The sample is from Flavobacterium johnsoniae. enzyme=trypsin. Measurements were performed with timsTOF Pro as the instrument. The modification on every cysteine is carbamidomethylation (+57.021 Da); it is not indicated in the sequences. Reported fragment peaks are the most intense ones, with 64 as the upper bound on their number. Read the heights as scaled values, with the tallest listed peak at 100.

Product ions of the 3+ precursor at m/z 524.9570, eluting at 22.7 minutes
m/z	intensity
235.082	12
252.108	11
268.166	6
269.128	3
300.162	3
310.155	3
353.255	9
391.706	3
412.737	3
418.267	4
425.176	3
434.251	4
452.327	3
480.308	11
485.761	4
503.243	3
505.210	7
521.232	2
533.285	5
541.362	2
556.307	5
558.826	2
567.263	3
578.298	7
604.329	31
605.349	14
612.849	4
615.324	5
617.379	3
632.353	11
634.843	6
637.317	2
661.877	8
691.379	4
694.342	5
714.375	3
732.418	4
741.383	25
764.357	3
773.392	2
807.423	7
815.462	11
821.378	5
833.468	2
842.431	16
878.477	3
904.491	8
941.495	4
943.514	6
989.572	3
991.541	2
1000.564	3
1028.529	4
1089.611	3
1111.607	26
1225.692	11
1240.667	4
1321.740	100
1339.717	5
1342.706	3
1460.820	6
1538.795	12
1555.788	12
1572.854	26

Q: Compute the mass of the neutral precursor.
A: 1571.849 Da, obtained as 3 × (m/z − 1.00728).

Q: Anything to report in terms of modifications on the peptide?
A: No, there is none to report.

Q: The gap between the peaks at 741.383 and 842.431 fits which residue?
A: Delta = 101.048; match: threonine (T) (residue mass 101.048).

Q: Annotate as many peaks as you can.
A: y4 418.267, y5 533.285, y6 604.329, y7 741.383, y8 842.431, y9 941.495, y11 1111.607, y11 2+ 556.307, y12 2+ 612.849, y13 1321.740, b2 252.108, b6 632.353, b11 2+ 578.298, b12 2+ 634.843, b13 1339.717, b2-NH3 235.082, b6-NH3 615.324, precursor 1572.854, int(PIG) 268.166, int(THAD) 425.176

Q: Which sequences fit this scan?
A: NHPIGIVTHADLASK
ID confidence: 99%

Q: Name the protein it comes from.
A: CBS domain-containing protein (SAMN05444388_110129, A0A1M5STL0), residues 206 to 220.

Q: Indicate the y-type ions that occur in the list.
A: y4, y5, y6, y7, y8, y9, y11, y12 and y13.

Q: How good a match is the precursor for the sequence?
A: Calculation gives m/z 524.9546, hence an error of +4.6 ppm.